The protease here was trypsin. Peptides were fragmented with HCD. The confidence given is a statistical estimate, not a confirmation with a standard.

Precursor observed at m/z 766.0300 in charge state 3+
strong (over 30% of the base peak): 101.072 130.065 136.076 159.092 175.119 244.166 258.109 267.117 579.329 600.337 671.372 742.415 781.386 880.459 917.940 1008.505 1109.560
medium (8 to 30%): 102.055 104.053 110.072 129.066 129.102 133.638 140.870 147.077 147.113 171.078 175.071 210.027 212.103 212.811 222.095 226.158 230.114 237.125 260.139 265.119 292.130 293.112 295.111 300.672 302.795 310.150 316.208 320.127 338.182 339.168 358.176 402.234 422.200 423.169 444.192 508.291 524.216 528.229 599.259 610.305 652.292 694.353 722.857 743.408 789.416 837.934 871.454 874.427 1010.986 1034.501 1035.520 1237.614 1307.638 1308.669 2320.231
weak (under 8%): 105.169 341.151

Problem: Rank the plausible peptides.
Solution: {"SSTWSMTAHATTYEAAPTSAPK": "99%"}

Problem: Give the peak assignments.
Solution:
* 147.113 = y1
* 244.166 = y2
* 402.234 = y4
* 600.337 = y6
* 300.672 = y6²⁺
* 671.372 = y7
* 742.415 = y8
* 871.454 = y9
* 1034.501 = y10
* 1307.638 = y13
* 722.857 = y14²⁺
* 874.427 = y17²⁺
* 917.940 = y18²⁺
* 1010.986 = y19²⁺
* 175.071 = b2
* 129.102 = y1-H2O
* 226.158 = y2-H2O
* 610.305 = y12-NH3²⁺
* 258.109 = b3-H2O
* 444.192 = b4-H2O
* 147.077 = a2
* 310.150 = internal TAH
* 320.127 = internal SMT
* 102.055 = imm E
* 104.053 = imm M
* 110.072 = imm H
* 136.076 = imm Y
* 159.092 = imm W

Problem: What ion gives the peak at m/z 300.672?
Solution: m/z 300.672 represents y6²⁺, namely the last 6 residues (PTSAPK), charge 2+.

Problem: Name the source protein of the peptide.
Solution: Netrin receptor DCC (Dcc, P70211, Mus musculus), residues 928 to 949; number of other genes with the same peptide: 1.

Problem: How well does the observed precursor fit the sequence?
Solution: The calculated m/z is 766.0232, so the error is +8.9 ppm.

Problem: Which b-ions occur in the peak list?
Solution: b2.